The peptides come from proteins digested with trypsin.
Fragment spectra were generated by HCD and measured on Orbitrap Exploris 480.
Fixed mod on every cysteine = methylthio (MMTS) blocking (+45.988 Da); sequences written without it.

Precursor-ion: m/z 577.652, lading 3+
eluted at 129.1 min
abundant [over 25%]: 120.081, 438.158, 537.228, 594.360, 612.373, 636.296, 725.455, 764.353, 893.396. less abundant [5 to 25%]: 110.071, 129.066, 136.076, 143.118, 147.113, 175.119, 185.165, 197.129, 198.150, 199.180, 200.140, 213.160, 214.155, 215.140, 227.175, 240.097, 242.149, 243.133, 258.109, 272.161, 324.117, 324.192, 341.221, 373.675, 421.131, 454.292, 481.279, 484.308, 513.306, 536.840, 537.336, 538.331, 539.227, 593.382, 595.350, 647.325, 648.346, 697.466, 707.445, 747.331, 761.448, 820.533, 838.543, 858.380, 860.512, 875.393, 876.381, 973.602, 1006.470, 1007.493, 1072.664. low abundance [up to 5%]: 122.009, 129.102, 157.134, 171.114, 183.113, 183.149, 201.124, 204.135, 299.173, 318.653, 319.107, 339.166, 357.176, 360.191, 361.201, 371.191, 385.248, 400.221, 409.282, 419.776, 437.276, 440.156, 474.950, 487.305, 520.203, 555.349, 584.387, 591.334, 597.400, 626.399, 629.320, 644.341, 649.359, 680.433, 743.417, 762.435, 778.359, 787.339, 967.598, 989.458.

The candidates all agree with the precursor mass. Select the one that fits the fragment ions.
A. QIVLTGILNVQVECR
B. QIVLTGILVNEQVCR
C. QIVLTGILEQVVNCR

QIVLTGILEQVVNCR, labeled C.

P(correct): 0.99
Assignments:
- y1+, 175.119
- y2+, 324.117
- y3+, 438.158
- y4+, 537.228
- y5+, 636.296
- y5++, 318.653
- y6+, 764.353
- y7+, 893.396
- y8+, 1006.470
- b2+, 242.149
- b3+, 341.221
- b5+, 555.349
- b6+, 612.373
- b7+, 725.455
- b8+, 838.543
- b9+, 967.598
- y3-NH3+, 421.131
- y4-NH3+, 520.203
- y6-NH3+, 747.331
- y7-H2O+, 875.393
- y7-NH3+, 876.381
- y8-NH3+, 989.458
- b3-NH3+, 324.192
- b4-NH3+, 437.276
- b5-H2O+, 537.336
- b5-NH3+, 538.331
- b6-H2O+, 594.360
- b6-NH3+, 595.350
- b7-H2O+, 707.445
- b8-H2O+, 820.533
- a2+, 214.155
- a7+, 697.466
- internal-GI-CO, 143.118
- internal-GI, 171.114
- internal-IV-CO, 185.165
- internal-LT-H2O, 197.129
- internal-IL-CO, 199.180
- internal-IV, 213.160
- internal-LT, 215.140
- internal-IL, 227.175
- internal-EQ-H2O, 240.097
- internal-LE, 243.133
- internal-EQ, 258.109
- internal-LTG, 272.161
- internal-EQV-H2O, 339.166
- internal-EQV, 357.176
- internal-LEQ, 371.191
- internal-LTGI, 385.248